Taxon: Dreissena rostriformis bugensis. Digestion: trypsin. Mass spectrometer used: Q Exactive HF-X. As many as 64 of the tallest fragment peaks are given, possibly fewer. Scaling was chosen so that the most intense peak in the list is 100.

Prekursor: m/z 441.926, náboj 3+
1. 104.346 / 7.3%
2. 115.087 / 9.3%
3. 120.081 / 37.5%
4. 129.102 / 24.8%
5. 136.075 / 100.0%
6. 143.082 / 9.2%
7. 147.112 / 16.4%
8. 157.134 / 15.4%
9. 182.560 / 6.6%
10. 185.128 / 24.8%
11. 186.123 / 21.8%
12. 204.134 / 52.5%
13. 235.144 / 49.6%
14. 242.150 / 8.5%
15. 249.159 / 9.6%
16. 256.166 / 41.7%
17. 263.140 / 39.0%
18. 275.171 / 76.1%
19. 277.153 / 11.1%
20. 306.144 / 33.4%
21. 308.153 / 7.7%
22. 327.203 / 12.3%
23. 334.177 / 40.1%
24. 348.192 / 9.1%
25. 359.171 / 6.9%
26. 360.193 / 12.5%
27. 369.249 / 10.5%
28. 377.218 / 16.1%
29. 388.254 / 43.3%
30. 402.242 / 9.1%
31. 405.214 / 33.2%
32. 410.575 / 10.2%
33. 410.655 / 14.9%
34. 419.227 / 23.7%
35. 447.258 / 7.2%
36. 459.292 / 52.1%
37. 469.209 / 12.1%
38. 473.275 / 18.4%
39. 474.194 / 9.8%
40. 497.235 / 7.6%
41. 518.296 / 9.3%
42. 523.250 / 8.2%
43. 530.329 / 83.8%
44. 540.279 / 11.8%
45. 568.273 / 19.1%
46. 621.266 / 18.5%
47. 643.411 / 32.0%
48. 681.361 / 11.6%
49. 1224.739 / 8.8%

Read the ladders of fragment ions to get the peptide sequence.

Precursor m/z 441.926 at 3+ works out to 1322.756 Da neutral mass.

y ions: C-terminus first, starting mass water plus a proton (19.018):
y1 147.112: +128.094 = K
y2 204.134: +57.022 = G
y3 275.171: +71.037 = A
y4 388.254: +113.083 = L/I
y5 459.292: +71.038 = A
y6 530.329: +71.037 = A
y7 643.411: +113.082 = L/I
From the last y ion up to MH+: 680.35 = a gap of unknown composition

b ladder as read from the N-terminus, with a proton (1.007) as the base:
b2 263.140: +262.133 = possibly V + Y
b3 334.177: +71.037 = A
b4 405.214: +71.037 = A
b5 568.273: +163.059 = Y
b6 681.361: +113.088 = L/I

Reading, N- to C-terminus: {262.133}AAYLLAALAGK (unresolved stretches are given as masses). L = Leu or Ile.

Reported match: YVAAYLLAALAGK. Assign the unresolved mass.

262.133: YV, 262.132 by calculation
The whole peptide comes to 1322.760 Da, against 1322.756 measured.

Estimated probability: 99%
Peaks accounted for: y1 = 147.112, y2 = 204.134, y3 = 275.171, y4 = 388.254, y5 = 459.292, y6 = 530.329, y7 = 643.411, b2 = 263.140, b3 = 334.177, b4 = 405.214, b5 = 568.273, b6 = 681.361, y1-H2O = 129.102, y2-H2O = 186.123, a2 = 235.144, a4 = 377.218, a5 = 540.279, AA-CO internal = 115.087, AA internal = 143.082, LA-CO internal = 157.134, LA internal = 185.128, VAA internal = 242.150, YL-CO internal = 249.159, LAA internal = 256.166, YL internal = 277.153, AAY internal = 306.144, AALA internal = 327.203, AYL internal = 348.192, LLAA internal = 369.249, AAYL internal = 419.227, imm Y = 136.075